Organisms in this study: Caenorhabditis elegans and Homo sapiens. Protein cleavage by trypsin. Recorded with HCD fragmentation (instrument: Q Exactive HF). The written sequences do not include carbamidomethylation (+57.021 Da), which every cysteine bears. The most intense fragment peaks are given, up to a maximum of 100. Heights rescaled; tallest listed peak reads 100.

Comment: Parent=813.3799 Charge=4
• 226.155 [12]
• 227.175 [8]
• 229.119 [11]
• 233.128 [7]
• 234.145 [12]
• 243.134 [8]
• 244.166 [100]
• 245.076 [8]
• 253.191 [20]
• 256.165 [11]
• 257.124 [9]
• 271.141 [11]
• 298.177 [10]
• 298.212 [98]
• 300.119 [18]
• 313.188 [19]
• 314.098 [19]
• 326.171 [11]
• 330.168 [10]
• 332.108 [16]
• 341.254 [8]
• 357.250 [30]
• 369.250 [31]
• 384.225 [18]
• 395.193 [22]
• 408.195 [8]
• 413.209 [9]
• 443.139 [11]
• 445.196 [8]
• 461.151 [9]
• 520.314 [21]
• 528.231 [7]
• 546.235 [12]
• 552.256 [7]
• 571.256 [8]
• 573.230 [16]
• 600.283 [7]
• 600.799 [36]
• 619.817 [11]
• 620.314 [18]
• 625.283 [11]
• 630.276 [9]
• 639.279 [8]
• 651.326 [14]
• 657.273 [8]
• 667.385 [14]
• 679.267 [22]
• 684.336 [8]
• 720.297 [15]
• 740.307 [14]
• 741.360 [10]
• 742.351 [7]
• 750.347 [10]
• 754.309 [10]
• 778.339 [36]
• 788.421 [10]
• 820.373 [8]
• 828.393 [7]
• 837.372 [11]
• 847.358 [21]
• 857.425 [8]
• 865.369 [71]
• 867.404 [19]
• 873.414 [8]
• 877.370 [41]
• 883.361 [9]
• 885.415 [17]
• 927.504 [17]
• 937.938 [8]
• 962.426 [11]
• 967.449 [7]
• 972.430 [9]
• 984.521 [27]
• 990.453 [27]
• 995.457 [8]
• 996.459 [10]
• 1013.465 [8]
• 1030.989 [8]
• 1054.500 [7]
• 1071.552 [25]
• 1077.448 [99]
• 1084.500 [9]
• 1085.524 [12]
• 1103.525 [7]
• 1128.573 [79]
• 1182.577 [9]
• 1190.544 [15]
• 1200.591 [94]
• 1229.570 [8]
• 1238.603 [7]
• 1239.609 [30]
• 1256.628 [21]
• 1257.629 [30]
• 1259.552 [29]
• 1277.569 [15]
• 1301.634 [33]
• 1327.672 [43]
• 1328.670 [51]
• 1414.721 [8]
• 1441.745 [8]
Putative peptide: DYRDEVSPDISVEDSELTPIIHDDEFSK
Est. probability: 0.99
Next best: none found
Modified residues: none
Elemental formula: C140H212N34O55
Calculated monoisotopic mass: 3249.4837 Da
Matched intensity: 41%
Cleavages seen: 18 of 27
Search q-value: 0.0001
Neutral mass: 3249.490 Da
Annotated peaks: 234.145 (y2), 300.119 (int(SPD)), 314.098 (int(EDS-H2O)), 326.171 (int(PDI)), 330.168 (int(SEL)), 332.108 (int(EDS)), 445.196 (int(DSEL)), 461.151 (int(EDSE)), 600.799 (y10++), 625.283 (y5), 630.276 (b11-H2O++), 639.279 (b11++), 651.326 (y11++), 679.267 (b5), 740.307 (y6), 750.347 (a6), 778.339 (b6), 837.372 (a7), 847.358 (b7-H2O), 865.369 (b7), 873.414 (y15++), 877.370 (y7), 937.938 (y16++), 962.426 (b8), 990.453 (y8), 1030.989 (y18++), 1077.448 (b9), 1085.524 (y9-H2O), 1103.525 (y9), 1182.577 (y10-H2O), 1190.544 (b10), 1200.591 (y10), 1259.552 (b11-H2O), 1277.569 (b11), 1301.634 (y11), 1414.721 (y12)
Probable second peptide in the scan: ALIAQGSGPYFYLPK/2 at m/z 812.94, with 244.166 (y2), 298.212 (b3), 357.250 (y3), 369.250 (b4), 520.314 (y4), 667.385 (y5), 927.504 (y7), 984.521 (y8), 1071.552 (y9), 1128.573 (y10), 1256.628 (y11), 1327.672 (y12)